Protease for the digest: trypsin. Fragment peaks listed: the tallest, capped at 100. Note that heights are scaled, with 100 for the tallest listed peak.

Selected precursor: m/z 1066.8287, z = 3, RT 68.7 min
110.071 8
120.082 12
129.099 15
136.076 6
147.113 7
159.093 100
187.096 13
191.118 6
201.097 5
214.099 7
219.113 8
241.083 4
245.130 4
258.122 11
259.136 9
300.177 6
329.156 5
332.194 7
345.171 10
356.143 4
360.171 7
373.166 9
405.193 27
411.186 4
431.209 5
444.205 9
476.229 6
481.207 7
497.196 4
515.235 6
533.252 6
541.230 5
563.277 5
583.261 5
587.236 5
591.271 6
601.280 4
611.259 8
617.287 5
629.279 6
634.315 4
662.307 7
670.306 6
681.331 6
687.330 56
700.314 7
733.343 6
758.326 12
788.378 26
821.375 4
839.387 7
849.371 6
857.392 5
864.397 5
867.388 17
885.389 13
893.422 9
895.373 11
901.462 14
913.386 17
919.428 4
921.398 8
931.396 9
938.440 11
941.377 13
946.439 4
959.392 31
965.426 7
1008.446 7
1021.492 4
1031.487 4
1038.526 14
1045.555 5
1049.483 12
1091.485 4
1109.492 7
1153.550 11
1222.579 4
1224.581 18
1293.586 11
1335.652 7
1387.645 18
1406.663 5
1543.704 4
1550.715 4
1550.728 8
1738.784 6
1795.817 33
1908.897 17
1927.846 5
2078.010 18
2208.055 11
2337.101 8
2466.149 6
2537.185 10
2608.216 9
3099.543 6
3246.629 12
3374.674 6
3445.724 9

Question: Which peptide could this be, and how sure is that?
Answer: FAWWAAEEEGLLGSTYYADHLTPEENAK (0.99)

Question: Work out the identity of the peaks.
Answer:
mz,ion
110.071,imm H
120.082,imm F
136.076,imm Y
147.113,y1
159.093,imm W
191.118,a2
219.113,b2
258.122,internal-AW
332.194,y3
345.171,internal-WW-CO
356.143,internal-PEE
373.166,internal-WW
405.193,b3
444.205,y4-NH3
541.230,internal-PEENA
563.277,a4
591.271,b4
634.315,a5
662.307,b5
670.306,y6-NH3
687.330,y6
733.343,b6
788.378,y7
901.462,y8
946.439,y17-NH3++
1021.492,y9-NH3
1031.487,y19-NH3++
1038.526,y9
1153.550,y10
1224.581,y11
1387.645,y12
1550.715,y13
1738.784,y15
1795.817,y16
1908.897,y17
2208.055,y20
2337.101,y21
2466.149,y22
2537.185,y23
2608.216,y24

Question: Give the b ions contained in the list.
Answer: b2, b3, b4, b5 and b6.

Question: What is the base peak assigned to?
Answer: The annotation at m/z 159.093 is imm W, which stands for the immonium ion of tryptophan.

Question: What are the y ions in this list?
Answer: y1, y3, y6, y7, y8, y9, y10, y11, y12, y13, y15, y16, y17, y20, y21, y22, y23 and y24.